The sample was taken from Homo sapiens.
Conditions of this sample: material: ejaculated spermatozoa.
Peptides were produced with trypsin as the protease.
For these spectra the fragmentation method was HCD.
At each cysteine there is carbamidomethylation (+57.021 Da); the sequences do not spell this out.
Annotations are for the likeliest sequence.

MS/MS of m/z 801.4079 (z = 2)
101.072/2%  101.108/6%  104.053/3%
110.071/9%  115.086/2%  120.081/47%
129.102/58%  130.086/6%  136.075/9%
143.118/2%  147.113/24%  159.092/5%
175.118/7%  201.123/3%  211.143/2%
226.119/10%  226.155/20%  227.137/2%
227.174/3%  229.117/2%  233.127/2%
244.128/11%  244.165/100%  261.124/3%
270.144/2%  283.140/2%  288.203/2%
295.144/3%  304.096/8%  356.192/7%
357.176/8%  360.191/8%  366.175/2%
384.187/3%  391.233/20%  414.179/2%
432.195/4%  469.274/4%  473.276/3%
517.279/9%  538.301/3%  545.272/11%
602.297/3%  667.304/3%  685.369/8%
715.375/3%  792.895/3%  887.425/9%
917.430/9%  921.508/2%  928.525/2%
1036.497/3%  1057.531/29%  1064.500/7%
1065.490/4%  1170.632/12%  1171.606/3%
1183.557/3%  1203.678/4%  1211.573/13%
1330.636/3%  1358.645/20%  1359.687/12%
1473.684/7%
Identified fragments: 147.11 = y1 +K | 244.17 = y2 +P | 391.23 = y3 +F | 538.30 = y4 +F | 685.37 = y5 +F | 887.43 = y7 +SD | 1057.53 = y9 +GL | 1170.63 = y10 +I | 1473.68 = y13 +N[+0.9840]GM | 244.13 = b2 +KN[+0.9840] | 432.20 = b4 +GM | 545.27 = b5 +I | 602.30 = b6 +G | 715.38 = b7 +L | 917.43 = b9 +SD | 1064.50 = b10 +F | 1211.57 = b11 +F | 1358.65 = b12 +F | 129.10 = y1-H2O | 130.09 = y1-NH3 | 226.16 = y2-H2O | 227.14 = y2-NH3 | 226.12 = b2-H2O | 283.14 = b3-H2O | 414.18 = b4-H2O | 101.11 = a1 | 517.28 = a5 | 792.90 = precursor-NH3^2 | 201.12 = int(LS) | 295.14 = int(FF) | 304.10 = int(N[+0.9840]GM) | 104.05 = imm M | 120.08 = imm F
Proposed sequence: KN[+0.9840]GMIGLSDFFFPK [99%]
Mods: deamidation on N2
Theoretical neutral mass: 1600.7960 Da
Share of listed intensity explained: 79%
Bonds covered: 11 of 13
Source protein: Ropporin-1-like protein (ROPN1L, Q96C74)
Protein's organism: Homo sapiens
Observed mass: 1600.801 Da